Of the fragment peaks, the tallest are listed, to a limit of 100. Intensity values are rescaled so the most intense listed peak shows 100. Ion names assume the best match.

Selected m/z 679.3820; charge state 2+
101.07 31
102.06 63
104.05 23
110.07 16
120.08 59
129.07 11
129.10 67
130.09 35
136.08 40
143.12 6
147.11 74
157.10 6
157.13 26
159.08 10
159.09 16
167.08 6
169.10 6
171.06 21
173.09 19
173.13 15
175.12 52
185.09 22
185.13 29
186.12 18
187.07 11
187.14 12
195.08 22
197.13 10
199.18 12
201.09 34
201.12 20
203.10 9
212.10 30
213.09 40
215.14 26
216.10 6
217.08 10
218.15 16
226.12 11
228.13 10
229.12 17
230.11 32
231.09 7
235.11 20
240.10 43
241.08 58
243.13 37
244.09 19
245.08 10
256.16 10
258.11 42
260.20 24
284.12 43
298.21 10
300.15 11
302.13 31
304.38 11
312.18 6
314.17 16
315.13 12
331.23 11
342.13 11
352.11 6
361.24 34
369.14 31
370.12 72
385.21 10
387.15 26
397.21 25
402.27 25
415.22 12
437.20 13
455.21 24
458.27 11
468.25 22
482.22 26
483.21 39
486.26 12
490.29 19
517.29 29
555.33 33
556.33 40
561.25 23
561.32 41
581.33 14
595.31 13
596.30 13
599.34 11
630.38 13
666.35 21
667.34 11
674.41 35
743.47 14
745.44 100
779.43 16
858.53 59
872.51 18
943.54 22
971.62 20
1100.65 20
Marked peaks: 147.11 -> y1 +K; 218.15 -> y2 +A; 331.23 -> y3 +I; 402.27 -> y4 +A; 517.29 -> y5 +D; 630.38 -> y6 +L; 743.47 -> y7 +L; 872.51 -> y8 +E; 943.54 -> y9 +A; 231.09 -> b2 +ET; 302.13 -> b3 +A; 415.22 -> b4 +L; 486.26 -> b5 +A; 129.10 -> y1-H2O; 130.09 -> y1-NH3; 201.12 -> y2-NH3; 555.33 -> y11-H2O^2; 213.09 -> b2-H2O; 284.12 -> b3-H2O; 397.21 -> b4-H2O; 468.25 -> b5-H2O; 102.06 -> a1; 203.10 -> a2; 256.16 -> internal-ALA; 300.15 -> internal-LDA; 314.17 -> internal-LAE; 385.21 -> internal-ALAE
Call: ETALAELLDAIAK (0.99)
Mods: none
Elemental formula: C60H104N14O21
Mass error: -0.4 ppm
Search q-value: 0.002
Protein: Uncharacterized protein (PCOR1329_LOCUS26821, A0ABN9S5W5)
Precursor neutral mass: 1356.749 Da
Order taken from the database: E1-T2

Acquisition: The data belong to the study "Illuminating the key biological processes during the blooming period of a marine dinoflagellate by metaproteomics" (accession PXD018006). Organism: Prorocentrum donghaiense. Conditions of this sample: material: cells (field phytoplankton); setting: coastal sea, dinoflagellate bloom area; extract: tryptic peptides, high-pH reversed-phase fraction. Proteolytic enzyme: trypsin. Mass spectrometer Q Exactive HF, fragmentation HCD.